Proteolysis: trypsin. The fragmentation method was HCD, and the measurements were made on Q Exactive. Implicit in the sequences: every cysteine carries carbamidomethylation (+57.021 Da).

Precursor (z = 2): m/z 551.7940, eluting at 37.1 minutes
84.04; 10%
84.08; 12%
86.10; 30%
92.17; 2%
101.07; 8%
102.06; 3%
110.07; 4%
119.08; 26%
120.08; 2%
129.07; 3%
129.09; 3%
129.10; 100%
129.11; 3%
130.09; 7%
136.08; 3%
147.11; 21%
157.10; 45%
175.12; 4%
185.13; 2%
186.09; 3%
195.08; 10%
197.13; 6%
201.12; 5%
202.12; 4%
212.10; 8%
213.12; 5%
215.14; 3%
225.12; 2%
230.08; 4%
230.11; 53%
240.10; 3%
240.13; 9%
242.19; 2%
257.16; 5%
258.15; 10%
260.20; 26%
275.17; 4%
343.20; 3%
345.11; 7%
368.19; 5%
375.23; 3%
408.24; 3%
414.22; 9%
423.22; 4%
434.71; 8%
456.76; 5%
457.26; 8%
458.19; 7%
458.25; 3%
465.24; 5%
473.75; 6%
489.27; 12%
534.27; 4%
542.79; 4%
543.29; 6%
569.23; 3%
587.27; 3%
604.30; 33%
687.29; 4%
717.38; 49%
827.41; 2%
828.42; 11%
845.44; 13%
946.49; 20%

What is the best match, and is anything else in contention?
GVTQIDNDLK (0.99)

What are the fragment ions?
imm. Q-NH3 at 84.04 | imm. K-NH3 at 84.08 | imm. L/I at 86.10 | imm. Q at 101.07 | a2 at 129.10 | y1-NH3 at 130.09 | y1 at 147.11 | b2 at 157.10 | VT internal at 201.12 | TQ-CO internal at 202.12 | TQ-H2O internal at 212.10 | DN internal at 230.08 | TQ internal at 230.11 | b3-H2O at 240.13 | y2-H2O at 242.19 | b3 at 258.15 | y2 at 260.20 | TQI internal at 343.20 | DND internal at 345.11 | b4-H2O at 368.19 | y3 at 375.23 | y7-H2O++ at 414.22 | y7++ at 423.22 | IDND internal at 458.19 | y8-NH3++ at 465.24 | y8++ at 473.75 | y4 at 489.27 | precursor-H2O++ at 542.79 | y5-NH3 at 587.27 | y5 at 604.30 | y6 at 717.38 | y7-NH3 at 828.42 | y7 at 845.44 | y8 at 946.49

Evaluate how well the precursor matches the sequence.
Error +6.2 ppm vs. calculated m/z 551.7906.

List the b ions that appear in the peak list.
b2 and b3.

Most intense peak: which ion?
What appears at m/z 129.10 is a2, namely the first 2 residues (GV), charge 1+, minus CO.